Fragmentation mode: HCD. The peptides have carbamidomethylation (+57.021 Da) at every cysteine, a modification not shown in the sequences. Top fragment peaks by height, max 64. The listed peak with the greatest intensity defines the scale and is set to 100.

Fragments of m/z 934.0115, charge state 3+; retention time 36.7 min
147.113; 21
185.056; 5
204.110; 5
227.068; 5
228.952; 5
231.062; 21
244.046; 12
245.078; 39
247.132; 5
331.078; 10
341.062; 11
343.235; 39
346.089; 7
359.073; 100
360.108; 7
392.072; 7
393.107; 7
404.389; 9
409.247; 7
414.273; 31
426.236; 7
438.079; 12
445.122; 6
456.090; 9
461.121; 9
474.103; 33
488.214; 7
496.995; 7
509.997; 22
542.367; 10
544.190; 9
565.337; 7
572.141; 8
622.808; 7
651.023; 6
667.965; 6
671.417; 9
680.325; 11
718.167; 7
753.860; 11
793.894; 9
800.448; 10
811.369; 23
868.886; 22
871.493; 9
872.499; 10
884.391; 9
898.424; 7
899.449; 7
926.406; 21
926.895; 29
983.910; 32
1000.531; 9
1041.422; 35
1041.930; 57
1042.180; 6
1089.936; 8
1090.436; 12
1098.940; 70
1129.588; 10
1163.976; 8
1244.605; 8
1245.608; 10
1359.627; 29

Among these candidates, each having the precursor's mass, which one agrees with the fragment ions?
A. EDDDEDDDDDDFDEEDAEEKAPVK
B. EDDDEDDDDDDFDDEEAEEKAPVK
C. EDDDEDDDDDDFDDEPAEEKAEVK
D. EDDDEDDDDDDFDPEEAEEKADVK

B fits best. Matched b and y ions by option: 20 for A, 22 for B, 16 for C and 14 for D.

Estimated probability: 90%
Peak identities:
mz,ion
147.113,y1+ +K
343.235,y3+ +PV
414.273,y4+ +A
542.367,y5+ +K
671.417,y6+ +E
800.448,y7+ +E
871.493,y8+ +A
1000.531,y9+ +E
1129.588,y10+ +E
1244.605,y11+ +D
622.808,y11++
1359.627,y12+ +D
680.325,y12++
753.860,y13++ +F
811.369,y14++ +D
868.886,y15++ +D
926.406,y16++ +D
983.910,y17++ +D
1041.422,y18++ +D
1098.940,y19++ +D
245.078,b2+ +ED
360.108,b3+ +D
1089.936,y19-H2O++
1090.436,y19-NH3++
227.068,b2-H2O+
231.062,DD internal
346.089,DDD internal
426.236,EKAP internal
461.121,DDDD internal
1041.930,y18++ 13C
1245.608,y11+ 13C